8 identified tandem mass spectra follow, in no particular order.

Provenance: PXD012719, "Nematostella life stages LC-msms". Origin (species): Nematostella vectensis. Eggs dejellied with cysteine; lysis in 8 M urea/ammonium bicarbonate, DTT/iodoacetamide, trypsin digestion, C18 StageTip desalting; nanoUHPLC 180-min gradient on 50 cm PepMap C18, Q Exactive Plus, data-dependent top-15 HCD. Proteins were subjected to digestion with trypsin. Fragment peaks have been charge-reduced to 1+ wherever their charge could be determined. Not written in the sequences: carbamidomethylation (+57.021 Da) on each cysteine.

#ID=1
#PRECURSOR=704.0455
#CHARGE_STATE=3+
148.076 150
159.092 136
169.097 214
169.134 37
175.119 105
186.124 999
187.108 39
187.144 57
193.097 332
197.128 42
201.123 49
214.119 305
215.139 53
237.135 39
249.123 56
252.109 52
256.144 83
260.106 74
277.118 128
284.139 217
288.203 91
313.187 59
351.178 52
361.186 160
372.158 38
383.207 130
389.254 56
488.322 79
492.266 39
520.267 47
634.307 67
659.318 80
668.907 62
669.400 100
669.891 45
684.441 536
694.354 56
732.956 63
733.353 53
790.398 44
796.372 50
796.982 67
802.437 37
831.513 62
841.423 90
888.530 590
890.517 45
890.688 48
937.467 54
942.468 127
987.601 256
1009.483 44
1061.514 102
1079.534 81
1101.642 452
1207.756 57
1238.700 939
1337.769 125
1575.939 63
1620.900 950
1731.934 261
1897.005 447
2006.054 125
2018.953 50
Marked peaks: a2 (186.124) | y14 (1620.900) | y11 (1238.700) | y8 (888.530) | y6 (684.441) | y10 (1101.642) | y16 (1897.005) | b2 (214.119) | y15-H2O (1731.934) | y9 (987.601) | internal-PW (284.139) | b3 (361.186) | imm. W (159.092) | internal-PWV (383.207) | internal-FE (277.118) | y12 (1337.769) | y1 (175.119) | y2 (288.203) | internal-PW-CO (256.144) | y4 (488.322) | internal-PWVHN (634.307) | y7 (831.513) | internal-TI-CO (187.144) | internal-FE-CO (249.123) | y3 (389.254) | internal-TI (215.139) | internal-VHN (351.178) | internal-HN (252.109) | internal-VT (201.123) | internal-PWVH (520.267) | b8 (1009.483) | internal-PV (197.128) | internal-VH (237.135) | y14-NH3(2+) (802.437) | internal-PV-CO (169.134)
Leading candidate: NVFEPWVHNVGFPVVTIR (confident)
Calculated monoisotopic mass: 2109.1160 Da
Precursor error: -0.6 ppm
Protein match: glutamyl aminopeptidase (NEMVEDRAFT_v1g207110, A7S5H5)
Precursor neutral mass: 2109.115 Da

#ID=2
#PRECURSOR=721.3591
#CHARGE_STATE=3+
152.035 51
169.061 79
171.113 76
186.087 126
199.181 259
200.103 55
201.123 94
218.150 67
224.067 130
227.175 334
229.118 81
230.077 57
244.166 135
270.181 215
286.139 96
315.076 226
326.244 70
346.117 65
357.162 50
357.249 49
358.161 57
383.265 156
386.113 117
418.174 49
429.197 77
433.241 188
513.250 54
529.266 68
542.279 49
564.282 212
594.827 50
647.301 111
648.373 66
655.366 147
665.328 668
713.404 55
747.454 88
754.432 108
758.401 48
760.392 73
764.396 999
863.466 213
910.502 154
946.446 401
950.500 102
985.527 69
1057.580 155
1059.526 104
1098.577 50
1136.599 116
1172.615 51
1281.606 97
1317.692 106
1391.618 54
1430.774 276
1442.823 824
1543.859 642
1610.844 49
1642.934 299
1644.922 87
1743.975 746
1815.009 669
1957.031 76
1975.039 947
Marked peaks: y7 (764.396) | y6 (665.328) | b2 (227.175) | a2 (199.181) | y8 (863.466) | y5 (564.282) | y4 (433.241) | b6 (655.366) | b7 (754.432) | y9 (950.500) | b12-H2O (1281.606) | y2-NH3 (201.123) | internal-VEEA (429.197) | b3 (326.244) | y2 (218.150) | internal-VEE (358.161) | y13-NH3 (1391.618) | internal-MSQA (418.174)
Leading candidate: LLVEEAVNDDNSVVTMSQAK (confident)
Calculated monoisotopic mass: 2161.0573 Da
Precursor error: -0.8 ppm
Protein match: vesicle-fusing ATPase (NEMVEDRAFT_v1g190325, A7SJ61)
Precursor neutral mass: 2161.055 Da

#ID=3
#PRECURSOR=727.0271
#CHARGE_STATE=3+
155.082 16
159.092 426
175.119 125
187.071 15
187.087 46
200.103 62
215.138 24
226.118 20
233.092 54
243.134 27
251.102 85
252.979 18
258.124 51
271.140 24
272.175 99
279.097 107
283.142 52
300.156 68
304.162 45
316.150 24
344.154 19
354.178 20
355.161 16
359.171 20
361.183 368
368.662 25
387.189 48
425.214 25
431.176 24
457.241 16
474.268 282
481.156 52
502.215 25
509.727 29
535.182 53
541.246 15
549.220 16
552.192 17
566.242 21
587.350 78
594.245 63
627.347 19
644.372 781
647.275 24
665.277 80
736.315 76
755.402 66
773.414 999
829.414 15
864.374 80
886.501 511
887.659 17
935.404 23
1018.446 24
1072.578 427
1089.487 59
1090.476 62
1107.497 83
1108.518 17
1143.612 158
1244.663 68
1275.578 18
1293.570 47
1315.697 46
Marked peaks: y7 (773.414) | y6 (644.372) | y8 (886.501) | y9 (1072.578) | imm. W (159.092) | y3 (361.183) | y4 (474.268) | y10 (1143.612) | y1 (175.119) | b2 (279.097) | a2 (251.102) | b11 (1107.497) | b6 (665.277) | b8 (864.374) | y5 (587.350) | b7 (736.315) | internal-DLA (300.156) | y11 (1244.663) | y7-H2O (755.402) | b5 (594.245) | internal-AQ (200.103) | b11-NH3 (1090.476) | b11-H2O (1089.487) | b4 (481.156) | internal-AW (258.124) | internal-SDLA (387.189) | b12 (1293.570) | y12 (1315.697) | y2 (304.162) | internal-IE (243.134) | internal-AAQ (271.140) | internal-SDL (316.150) | internal-DSDL (431.176) | internal-IE-CO (215.138) | b10-H2O (1018.446) | b9 (935.404) | a5 (566.242) | internal-TAW (359.171) | y3-NH3 (344.154) | y6-NH3 (627.347) | y4-NH3 (457.241) | internal-EG (187.071)
Leading candidate: YDSDLAAQATAWIEGILGER (confident)
Calculated monoisotopic mass: 2178.0593 Da
Precursor error: +0.1 ppm
Protein match: Transgelin (NEMVEDRAFT_v1g161196, A7RPC0)
Precursor neutral mass: 2178.059 Da

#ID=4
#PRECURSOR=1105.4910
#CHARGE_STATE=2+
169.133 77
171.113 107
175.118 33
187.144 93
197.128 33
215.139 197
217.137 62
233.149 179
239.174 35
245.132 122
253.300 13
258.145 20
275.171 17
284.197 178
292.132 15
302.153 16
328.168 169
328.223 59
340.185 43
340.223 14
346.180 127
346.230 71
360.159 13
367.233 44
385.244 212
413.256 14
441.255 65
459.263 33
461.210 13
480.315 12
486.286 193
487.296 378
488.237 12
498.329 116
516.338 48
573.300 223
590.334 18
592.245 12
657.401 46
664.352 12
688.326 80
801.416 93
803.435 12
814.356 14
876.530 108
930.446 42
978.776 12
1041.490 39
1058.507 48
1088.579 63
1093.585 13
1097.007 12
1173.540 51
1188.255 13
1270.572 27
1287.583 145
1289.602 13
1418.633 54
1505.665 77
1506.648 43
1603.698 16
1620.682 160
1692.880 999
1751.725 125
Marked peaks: y6 (573.300) | b3-H2O (328.168) | y15 (1620.682) | y12 (1287.583) | b3 (346.180) | y16 (1751.725) | b2 (245.132) | y8 (801.416) | y7 (688.326) | y14 (1505.665) | b4-H2O (441.255) | a2 (217.137) | y13 (1418.633) | y11 (1173.540) | y10 (1058.507) | y9 (930.446) | y10-NH3 (1041.490) | b4 (459.263) | y3-NH3 (258.145) | y3 (275.171) | internal-TIMD (461.210) | internal-IMD (360.159)
Leading candidate: LMTIMDSMNDQELDSPNGAK (confident)
Calculated monoisotopic mass: 2208.9701 Da
Precursor error: -1.2 ppm
Protein match: Signal recognition particle 54 kDa protein (NEMVEDRAFT_v1g238119, A7RGP5)
Precursor neutral mass: 2208.967 Da

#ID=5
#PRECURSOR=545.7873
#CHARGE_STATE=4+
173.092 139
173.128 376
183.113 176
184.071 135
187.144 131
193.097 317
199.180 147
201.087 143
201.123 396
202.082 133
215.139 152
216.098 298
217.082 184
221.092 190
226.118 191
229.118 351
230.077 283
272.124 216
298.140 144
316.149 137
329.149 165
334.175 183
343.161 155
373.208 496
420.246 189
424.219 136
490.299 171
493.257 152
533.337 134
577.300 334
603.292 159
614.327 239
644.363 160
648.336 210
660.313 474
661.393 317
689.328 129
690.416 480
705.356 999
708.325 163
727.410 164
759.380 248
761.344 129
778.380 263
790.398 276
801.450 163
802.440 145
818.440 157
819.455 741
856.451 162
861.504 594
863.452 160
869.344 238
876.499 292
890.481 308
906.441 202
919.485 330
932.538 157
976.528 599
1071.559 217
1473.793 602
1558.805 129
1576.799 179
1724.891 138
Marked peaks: y7 (819.455) | y13 (1473.793) | y6 (690.416) | y16(2+) (919.485) | b2 (230.077) | y4 (490.299) | y7-H2O (801.450) | y8 (932.538) | b3 (343.161) | y7-NH3 (802.440) | y15 (1724.891) | a2 (202.082) | b6-H2O (689.328)
Leading candidate: NDIINHPTSQQIESLTNKK (fairly confident)
Calculated monoisotopic mass: 2179.1233 Da
Precursor error: -1.5 ppm
Protein match: Cell division cycle 5-related protein (cdc5l, A7SD85)
Precursor neutral mass: 2179.120 Da

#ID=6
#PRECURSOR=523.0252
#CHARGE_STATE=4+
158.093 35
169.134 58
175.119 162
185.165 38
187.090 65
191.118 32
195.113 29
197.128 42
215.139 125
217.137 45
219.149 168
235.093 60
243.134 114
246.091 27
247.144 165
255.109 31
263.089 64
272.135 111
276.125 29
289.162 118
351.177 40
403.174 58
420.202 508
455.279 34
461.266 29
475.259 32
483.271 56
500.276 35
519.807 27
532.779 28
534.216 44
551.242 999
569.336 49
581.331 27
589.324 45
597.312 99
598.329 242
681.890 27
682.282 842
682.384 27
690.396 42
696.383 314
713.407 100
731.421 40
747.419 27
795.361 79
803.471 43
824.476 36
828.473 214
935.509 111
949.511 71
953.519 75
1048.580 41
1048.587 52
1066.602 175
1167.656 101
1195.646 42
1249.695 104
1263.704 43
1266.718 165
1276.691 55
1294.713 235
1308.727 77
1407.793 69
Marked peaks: y4 (551.242) | y5 (682.282) | y3 (420.202) | b6 (696.383) | b10(2+) (598.329) | b11 (1294.713) | b9 (1066.602) | a2 (219.149) | b2 (247.144) | a11 (1266.718) | y1 (175.119) | internal-EL-CO (215.139) | y2 (289.162) | internal-EL (243.134) | y2-NH3 (272.135) | b8-H2O (935.509) | a10 (1167.656) | b5 (597.312) | y6 (795.361) | b8 (953.519) | b12 (1407.793) | internal-MM (263.089) | internal-MM-CO (235.093) | y3-NH3 (403.174) | b4 (483.271) | b9-H2O (1048.587) | b10-H2O(2+) (589.324) | y4-NH3 (534.216) | b10 (1195.646) | internal-VHN (351.177) | b7 (824.476) | y1-NH3 (158.093) | a4 (455.279) | y4(2+) (276.125) | internal-MN (246.091)
Leading candidate: FVVHNVKELEVLMMMNR (confident)
Calculated monoisotopic mass: 2088.0682 Da
Precursor error: +1.6 ppm
Protein match: 60S ribosomal protein L32 (NEMVEDRAFT_v1g240738, A7RU93)
Precursor neutral mass: 2088.072 Da

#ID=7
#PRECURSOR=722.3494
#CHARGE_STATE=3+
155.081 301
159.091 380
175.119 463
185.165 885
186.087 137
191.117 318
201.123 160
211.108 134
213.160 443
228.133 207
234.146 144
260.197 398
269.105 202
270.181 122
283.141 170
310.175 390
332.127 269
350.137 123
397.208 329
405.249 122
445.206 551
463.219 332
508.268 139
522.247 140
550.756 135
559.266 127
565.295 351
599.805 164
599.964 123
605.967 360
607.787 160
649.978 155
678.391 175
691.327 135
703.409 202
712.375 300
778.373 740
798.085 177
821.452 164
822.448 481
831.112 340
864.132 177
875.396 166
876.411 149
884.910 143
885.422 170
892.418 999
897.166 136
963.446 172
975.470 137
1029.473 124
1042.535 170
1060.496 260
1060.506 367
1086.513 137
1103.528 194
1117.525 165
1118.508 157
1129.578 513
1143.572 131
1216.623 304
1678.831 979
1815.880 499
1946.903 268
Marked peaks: y14 (1678.831) | y15 (1815.880) | y15(3+) (605.967) | y3 (397.208) | a2 (191.117) | y16 (1946.903) | y7-H2O (876.411) | y2 (234.146) | b15(2+) (884.910) | b9 (1029.473)
Leading candidate: AFMHSNIDLLERPEDYSK (fairly confident)
Calculated monoisotopic mass: 2164.0259 Da
Precursor error: +0.2 ppm
Protein match: Uncharacterized protein (NEMVEDRAFT_v1g248025, A7SXZ3)
Precursor neutral mass: 2164.026 Da

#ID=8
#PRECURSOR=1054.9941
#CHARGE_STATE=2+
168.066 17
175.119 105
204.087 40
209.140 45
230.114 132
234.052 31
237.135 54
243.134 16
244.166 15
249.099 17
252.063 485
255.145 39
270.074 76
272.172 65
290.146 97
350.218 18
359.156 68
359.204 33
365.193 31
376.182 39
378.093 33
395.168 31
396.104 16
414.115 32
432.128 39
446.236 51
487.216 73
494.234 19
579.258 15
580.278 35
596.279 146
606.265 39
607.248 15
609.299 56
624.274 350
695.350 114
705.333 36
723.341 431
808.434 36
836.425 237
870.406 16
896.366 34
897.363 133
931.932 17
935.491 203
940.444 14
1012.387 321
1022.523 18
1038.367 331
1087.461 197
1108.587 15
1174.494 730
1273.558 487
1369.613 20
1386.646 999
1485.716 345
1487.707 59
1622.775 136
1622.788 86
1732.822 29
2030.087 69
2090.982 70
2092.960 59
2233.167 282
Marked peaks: y12 (1386.646) | y10 (1174.494) | y11 (1273.558) | b6 (723.341) | b5 (624.274) | y13 (1485.716) | b7 (836.425) | b8 (935.491) | y9 (1087.461) | a5 (596.279) | y14 (1622.775) | b2 (230.114) | a6 (695.350) | y1 (175.119) | b4 (487.216) | b3 (359.156) | y2 (272.172) | y5 (609.299) | internal-HV (237.135) | y4 (446.236) | internal-HV-CO (209.140) | y2-NH3 (255.145) | b5-H2O (606.265) | b6-H2O (705.333) | a7 (808.434) | y3 (359.204) | internal-QHV (365.193) | internal-EQH (395.168) | y15-H2O (1732.822) | y12-NH3 (1369.613) | internal-EQHV (494.234) | internal-HVL (350.218) | b9 (1022.523) | y16-NH3(2+) (931.932) | y7 (870.406) | b5-NH3 (607.248) | y16(2+) (940.444)
Leading candidate: TQEQHVLVSGCNFYSSPR (confident)
Calculated monoisotopic mass: 2107.9745 Da
Precursor error: -0.4 ppm
Protein match: Peptidase S9 prolyl oligopeptidase catalytic domain-containing protein (NEMVEDRAFT_v1g163628, A7RWV1)
Precursor neutral mass: 2107.974 Da